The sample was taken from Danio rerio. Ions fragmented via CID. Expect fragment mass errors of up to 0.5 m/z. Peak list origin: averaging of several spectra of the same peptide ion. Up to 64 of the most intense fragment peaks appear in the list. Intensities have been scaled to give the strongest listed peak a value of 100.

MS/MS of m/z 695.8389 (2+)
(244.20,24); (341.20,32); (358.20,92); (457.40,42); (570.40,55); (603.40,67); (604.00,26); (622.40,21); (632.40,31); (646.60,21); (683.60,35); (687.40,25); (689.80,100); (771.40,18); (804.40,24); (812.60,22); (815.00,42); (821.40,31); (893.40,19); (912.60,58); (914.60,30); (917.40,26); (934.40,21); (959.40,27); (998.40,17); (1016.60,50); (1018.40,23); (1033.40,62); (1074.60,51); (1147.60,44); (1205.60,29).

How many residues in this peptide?
It has 12 residues.

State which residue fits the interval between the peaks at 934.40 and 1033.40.
It works out to 99.00, which fits valine (V) (residue mass 99.07).

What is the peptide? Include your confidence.
NAMDM[Oxidation]EIIVNPK - 99%

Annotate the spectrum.
y3 358.20, y10++ 603.40, b9 1033.40, y5 570.40, y9 1074.60, b10 1147.60, y4 457.40, y6 683.60, y3-NH3 341.20, b7 821.40, y10 1205.60, y8 959.40, b8-NH3 917.40, y2 244.20, b7-NH3 804.40, y7 812.60, b8 934.40

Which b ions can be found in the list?
b7, b8, b9 and b10.

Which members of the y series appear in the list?
y2, y3, y4, y5, y6, y7, y8, y9 and y10.

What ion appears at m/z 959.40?
The ion at m/z 959.40 is y8, corresponding to the last 8 residues (MEIIVNPK), charge 1+.